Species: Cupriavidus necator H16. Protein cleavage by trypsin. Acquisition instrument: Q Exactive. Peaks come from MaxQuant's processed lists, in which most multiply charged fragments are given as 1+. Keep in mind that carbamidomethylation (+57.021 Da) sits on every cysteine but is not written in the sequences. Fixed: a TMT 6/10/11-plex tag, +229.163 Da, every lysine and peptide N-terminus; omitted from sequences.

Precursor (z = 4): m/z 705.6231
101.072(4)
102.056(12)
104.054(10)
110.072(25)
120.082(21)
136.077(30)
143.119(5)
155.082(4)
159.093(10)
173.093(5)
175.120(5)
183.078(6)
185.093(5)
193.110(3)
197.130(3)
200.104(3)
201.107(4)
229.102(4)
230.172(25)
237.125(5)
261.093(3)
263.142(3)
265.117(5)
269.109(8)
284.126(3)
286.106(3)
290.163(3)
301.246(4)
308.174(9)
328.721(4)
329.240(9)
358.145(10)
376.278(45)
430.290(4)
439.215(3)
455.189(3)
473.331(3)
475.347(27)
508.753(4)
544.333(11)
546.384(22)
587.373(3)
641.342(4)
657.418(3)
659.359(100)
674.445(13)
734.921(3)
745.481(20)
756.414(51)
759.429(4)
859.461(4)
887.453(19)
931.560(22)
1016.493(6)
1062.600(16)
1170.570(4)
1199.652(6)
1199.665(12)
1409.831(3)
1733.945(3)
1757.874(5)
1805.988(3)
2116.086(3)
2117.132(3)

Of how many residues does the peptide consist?
Number of residues: 21.

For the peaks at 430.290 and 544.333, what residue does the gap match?
The separation is 114.043, consistent with asparagine (N) at residue mass 114.043.

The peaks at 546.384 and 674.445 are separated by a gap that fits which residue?
The match is glutamine (Q): gap 128.061, residue mass 128.059.

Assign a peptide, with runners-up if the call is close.
VTNDPMEATYVGIHMWAQAVK (high)

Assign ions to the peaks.
b4 (659.359); b5 (756.414); y1 (376.278); imm(Y) (136.077); y2 (475.347); intact tag (230.172); imm(H) (110.072); y3 (546.384); y6 (931.560); y5 (745.481); b6 (887.453); y7 (1062.600); y4 (674.445); imm(E) (102.056); b3 (544.333); imm(W) (159.093); int(PME) (358.145); imm(M) (104.054); int(GIH) (308.174); b1 (329.240); int(HM) (269.109); b7 (1016.493); y8 (1199.652); int(TY) (265.117); int(TY-CO) (237.125); int(AT) (173.093); b14 (1757.874); b2 (430.290); imm(Q) (101.072); int(PM-CO) (201.107); b4-H2O (641.342); a6 (859.461); a1 (301.246); int(AT-H2O) (155.082); b9-H2O (1170.570); int(PM) (229.102); y4-NH3 (657.418); int(GIHM) (439.215); int(AQ) (200.104); int(ME) (261.093); int(YV) (263.142); int(HMW) (455.189); y11²⁺ (734.921)

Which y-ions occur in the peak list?
y1, y2, y3, y4, y5, y6, y7, y8 and y11.

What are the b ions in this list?
b1, b2, b3, b4, b5, b6, b7 and b14.

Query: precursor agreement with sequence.
The calculated m/z is 705.6211, so the error is +2.9 ppm.